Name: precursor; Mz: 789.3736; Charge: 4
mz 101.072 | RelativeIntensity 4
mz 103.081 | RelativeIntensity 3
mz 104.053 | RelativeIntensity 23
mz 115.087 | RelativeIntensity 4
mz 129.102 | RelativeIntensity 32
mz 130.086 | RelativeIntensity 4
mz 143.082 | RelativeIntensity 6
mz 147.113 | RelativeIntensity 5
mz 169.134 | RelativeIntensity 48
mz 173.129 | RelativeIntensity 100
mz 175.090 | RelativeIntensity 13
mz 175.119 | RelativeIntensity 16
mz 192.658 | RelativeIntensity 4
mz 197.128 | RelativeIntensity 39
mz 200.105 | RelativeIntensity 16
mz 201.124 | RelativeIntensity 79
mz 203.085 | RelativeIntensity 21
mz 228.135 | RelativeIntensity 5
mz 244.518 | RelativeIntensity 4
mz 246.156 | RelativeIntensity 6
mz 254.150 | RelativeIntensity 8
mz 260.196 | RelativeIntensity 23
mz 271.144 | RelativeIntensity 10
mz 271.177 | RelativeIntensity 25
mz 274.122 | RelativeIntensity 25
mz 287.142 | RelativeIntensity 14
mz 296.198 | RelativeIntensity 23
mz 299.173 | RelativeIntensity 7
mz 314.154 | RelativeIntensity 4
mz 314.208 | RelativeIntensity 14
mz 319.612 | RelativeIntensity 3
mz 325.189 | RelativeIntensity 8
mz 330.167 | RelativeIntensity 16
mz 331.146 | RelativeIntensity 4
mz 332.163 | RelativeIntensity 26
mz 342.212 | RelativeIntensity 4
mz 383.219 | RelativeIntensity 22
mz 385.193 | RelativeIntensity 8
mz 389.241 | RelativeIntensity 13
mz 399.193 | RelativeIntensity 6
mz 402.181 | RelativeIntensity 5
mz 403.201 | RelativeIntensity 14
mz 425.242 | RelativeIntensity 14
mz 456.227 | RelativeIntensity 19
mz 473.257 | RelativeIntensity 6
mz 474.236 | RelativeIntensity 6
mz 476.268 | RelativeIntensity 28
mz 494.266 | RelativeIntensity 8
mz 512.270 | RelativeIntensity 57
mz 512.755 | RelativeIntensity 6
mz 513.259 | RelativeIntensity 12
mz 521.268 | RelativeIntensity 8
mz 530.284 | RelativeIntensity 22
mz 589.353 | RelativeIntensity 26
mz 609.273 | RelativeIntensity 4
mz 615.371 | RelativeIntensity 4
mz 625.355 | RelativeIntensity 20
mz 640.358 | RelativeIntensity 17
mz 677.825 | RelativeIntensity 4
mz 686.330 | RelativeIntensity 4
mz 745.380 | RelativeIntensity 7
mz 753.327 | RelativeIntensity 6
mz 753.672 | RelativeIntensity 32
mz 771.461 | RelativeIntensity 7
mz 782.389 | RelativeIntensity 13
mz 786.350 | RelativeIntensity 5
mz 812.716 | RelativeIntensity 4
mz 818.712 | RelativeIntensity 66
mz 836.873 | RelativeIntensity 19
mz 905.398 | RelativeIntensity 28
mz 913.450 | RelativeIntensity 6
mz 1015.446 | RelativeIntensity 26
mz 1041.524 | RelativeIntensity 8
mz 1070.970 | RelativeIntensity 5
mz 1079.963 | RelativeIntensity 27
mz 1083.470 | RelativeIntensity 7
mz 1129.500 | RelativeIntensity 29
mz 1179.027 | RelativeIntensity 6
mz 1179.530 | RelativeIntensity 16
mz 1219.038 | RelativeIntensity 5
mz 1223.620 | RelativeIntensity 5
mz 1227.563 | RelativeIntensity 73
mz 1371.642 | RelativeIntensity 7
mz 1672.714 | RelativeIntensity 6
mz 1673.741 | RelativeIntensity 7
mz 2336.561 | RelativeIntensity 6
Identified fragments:
* 175.119 = y1
* 246.156 = y2
* 383.219 = y3
* 640.358 = y5
* 913.450 = y7
* 1041.524 = y8
* 521.268 = y8(2+)
* 1371.642 = y11
* 686.330 = y11(2+)
* 1672.714 = y14
* 836.873 = y14(2+)
* 905.398 = y15(2+)
* 1015.446 = y17(2+)
* 1079.963 = y18(2+)
* 1129.500 = y19(2+)
* 753.327 = y19(3+)
* 1179.027 = y20(2+)
* 786.350 = y20(3+)
* 1227.563 = y21(2+)
* 818.712 = y21(3+)
* 201.124 = b2
* 332.163 = b3
* 403.201 = b4
* 474.236 = b5
* 512.270 = y8-H2O(2+)
* 512.755 = y8-NH3(2+)
* 677.825 = y11-NH3(2+)
* 1070.970 = y18-H2O(2+)
* 1219.038 = y21-NH3(2+)
* 314.154 = b3-H2O
* 385.193 = b4-H2O
* 456.227 = b5-H2O
* 173.129 = a2
* 115.087 = AA-CO internal
* 143.082 = AA internal
* 169.134 = VP-CO internal
* 175.090 = MA-CO internal
* 197.128 = VP internal
* 200.105 = AAG internal
* 203.085 = MA internal
* 228.135 = AGV internal
* 254.150 = GVP internal
* 274.122 = C[Carbamidomethyl]L internal
* 296.198 = VPV internal
* 299.173 = AAGV internal
* 325.189 = AGVP internal
* 402.181 = QC[Carbamidomethyl]L internal
* 425.242 = PVVE internal
* 101.072 = Imm-Q
* 104.053 = Imm-M
* 1179.530 = y20(2+) iso1
Proposed peptide: SIMAAAGVPVVEGYHGEDQSDQC[Carbamidomethyl]LKEHAR (99%)
Precursor mass error: +1.4 ppm; Intensity explained: 71%; Bonds covered: 18 of 28; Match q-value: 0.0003; Species: Homo sapiens; Measured neutral mass: 3153.465 Da; Order not fixed by the main ion series: S1-I2, A6-V8, G13-Y14, G16-D18, Q19-D21, C23-L24, K25-E26

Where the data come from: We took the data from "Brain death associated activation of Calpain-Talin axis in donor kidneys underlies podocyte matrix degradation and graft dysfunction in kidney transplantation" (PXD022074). The sample was sourced from Homo sapiens. Sample details: run type: fraction series; material: kidney cortex biopsy, pooled; fraction: gel slice 10. The digest was prepared with trypsin. Mass spectrometer used: Q Exactive HF.